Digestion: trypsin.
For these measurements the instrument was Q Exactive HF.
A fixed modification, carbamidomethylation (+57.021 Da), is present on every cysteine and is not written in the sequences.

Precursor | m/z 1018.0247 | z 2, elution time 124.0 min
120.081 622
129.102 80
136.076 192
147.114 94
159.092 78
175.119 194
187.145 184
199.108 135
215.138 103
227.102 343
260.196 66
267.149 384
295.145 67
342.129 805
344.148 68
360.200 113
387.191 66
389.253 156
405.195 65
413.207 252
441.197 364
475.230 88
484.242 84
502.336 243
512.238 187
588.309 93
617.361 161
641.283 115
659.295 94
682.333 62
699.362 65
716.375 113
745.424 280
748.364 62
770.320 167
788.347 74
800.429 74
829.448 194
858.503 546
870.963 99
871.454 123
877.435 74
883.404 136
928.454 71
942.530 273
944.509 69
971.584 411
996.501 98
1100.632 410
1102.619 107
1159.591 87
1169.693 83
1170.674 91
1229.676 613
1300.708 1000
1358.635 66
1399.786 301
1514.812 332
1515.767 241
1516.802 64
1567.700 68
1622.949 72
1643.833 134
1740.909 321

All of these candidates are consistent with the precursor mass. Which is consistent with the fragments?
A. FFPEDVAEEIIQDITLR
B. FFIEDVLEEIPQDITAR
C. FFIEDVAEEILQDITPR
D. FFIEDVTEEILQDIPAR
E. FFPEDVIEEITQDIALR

Answer: A
Matched b and y ions per candidate: 16 for A, 5 for B, 4 for C, 4 for D and 8 for E.

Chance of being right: 0.99
Explained peaks: Imm-F = 120.081 | y1 = 175.119 | internal IT-CO = 187.145 | internal PE-CO = 199.108 | internal IT = 215.138 | internal PE = 227.102 | a2 = 267.149 | b2 = 295.145 | internal PED = 342.129 | internal EDV = 344.148 | y3 = 389.253 | internal PEDV = 441.197 | y4 = 502.336 | internal PEDVA = 512.238 | y5 = 617.361 | internal PEDVAE = 641.283 | y6 = 745.424 | y7 = 858.503 | y15 2+ = 870.963 | y8 = 971.584 | y9 = 1100.632 | y10 = 1229.676 | y11 = 1300.708 | y12 = 1399.786 | y13 = 1514.812 | y14 = 1643.833 | y15 = 1740.909